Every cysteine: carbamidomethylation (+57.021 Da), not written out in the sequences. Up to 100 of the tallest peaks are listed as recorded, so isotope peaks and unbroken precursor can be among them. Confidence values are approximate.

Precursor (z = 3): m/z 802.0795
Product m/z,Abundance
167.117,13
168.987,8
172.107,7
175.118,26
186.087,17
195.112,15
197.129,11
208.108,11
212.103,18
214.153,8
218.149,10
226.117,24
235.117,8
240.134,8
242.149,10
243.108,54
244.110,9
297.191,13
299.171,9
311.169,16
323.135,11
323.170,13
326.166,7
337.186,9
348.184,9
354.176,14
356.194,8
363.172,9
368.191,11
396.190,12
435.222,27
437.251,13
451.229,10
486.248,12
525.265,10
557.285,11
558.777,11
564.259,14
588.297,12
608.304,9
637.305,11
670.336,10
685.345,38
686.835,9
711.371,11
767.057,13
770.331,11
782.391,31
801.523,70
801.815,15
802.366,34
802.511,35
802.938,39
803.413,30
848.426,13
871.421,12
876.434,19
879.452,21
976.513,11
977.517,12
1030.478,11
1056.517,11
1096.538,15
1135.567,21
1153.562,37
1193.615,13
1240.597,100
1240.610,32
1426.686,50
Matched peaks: 348.18 (y4), 435.22 (y5 +S), 564.26 (y6 +E), 871.42 (y9 +GHL), 1096.54 (y11 +PQ), 1153.56 (y12 +G), 1240.60 (y13 +S), 670.34 (y14 2+ +V), 1426.69 (y15 +S), 243.11 (b3 +GGQ), 356.19 (b4 +I), 711.37 (b8), 1135.57 (y12-H2O), 396.19 (b5-NH3), 848.43 (b10-NH3), 976.51 (b21-H2O 2+), 212.10 (GPG internal), 299.17 (GQI internal), 244.11 (b3 M+1)
Sequences that fit:
1. GGQIGLQGPGLSVSGPQGHLESGSGK (0.90)
Elemental formula: C101H166N32O36
Calculated monoisotopic mass: 2403.2142 Da
Intensity explained: 35%
Bonds covered: 12 of 25
From protein: AHNAK nucleoprotein (Ahnak, A0ABK0LFP9)
Protein positions: 5425-5450
Taxon: Rattus norvegicus
Residues the ladder does not order: G1-Q3, G5-G8, P9-L11, P16-Q17, G18-L20, G23-K26

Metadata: Sample from Rattus norvegicus. Sample details: material: bone marrow mesenchymal stem cells (lysate); pull-down: anti-IPO7 antibody; extract: immunoprecipitate. The protease here was trypsin. These spectra were measured on Q Exactive. The peak lists were processed by MaxQuant, which moves fragments of known charge to their 1+ m/z.